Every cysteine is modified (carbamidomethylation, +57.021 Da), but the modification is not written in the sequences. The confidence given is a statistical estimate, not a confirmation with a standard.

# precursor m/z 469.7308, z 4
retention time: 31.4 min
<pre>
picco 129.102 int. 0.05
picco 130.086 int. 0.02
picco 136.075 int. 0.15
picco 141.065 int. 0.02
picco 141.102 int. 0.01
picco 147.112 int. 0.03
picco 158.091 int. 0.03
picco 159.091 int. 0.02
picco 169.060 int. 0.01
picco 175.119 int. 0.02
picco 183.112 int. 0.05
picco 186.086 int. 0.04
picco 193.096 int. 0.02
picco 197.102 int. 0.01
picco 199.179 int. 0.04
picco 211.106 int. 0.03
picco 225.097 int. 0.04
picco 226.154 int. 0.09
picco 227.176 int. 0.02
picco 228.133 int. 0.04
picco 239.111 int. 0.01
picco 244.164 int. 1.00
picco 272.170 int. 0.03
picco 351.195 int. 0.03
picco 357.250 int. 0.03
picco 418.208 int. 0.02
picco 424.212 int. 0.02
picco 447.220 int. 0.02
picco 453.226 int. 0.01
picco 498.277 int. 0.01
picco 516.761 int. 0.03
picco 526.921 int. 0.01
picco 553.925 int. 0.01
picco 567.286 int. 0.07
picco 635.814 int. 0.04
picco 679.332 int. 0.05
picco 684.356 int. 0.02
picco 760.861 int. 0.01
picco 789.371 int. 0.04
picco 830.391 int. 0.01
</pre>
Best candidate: LNAGYSHTTTEWSRPR (99%)
Matched intensity: 29%
Bonds covered: 10 of 15
Source protein: WD repeat and HMG-box DNA-binding protein 1 (Wdhd1, P59328)
Observed mass: 1874.894 Da
Fragment annotation:
m/z 136.075: Imm-Y
m/z 158.091: y1-NH3
m/z 159.091: Imm-W
m/z 175.119: y1
m/z 211.106: b2-NH3
m/z 228.133: b2
m/z 272.170: y2
m/z 351.195: y5++
m/z 424.212: y10+++
m/z 453.226: y11+++
m/z 498.277: y4-NH3
m/z 516.761: y8++
m/z 567.286: y9++
m/z 635.814: y10++
m/z 679.332: y11++
m/z 684.356: y5-NH3
m/z 760.861: y12++
m/z 789.371: y13++

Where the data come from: Species of origin: Mus musculus. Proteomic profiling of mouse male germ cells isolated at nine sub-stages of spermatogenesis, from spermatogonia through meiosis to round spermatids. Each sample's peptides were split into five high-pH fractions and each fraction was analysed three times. Experimental condition: material: male germ cells; fraction: fraction 4. Enzyme used for proteolysis: trypsin. Instrument: Q Exactive HF (fragmentation by HCD).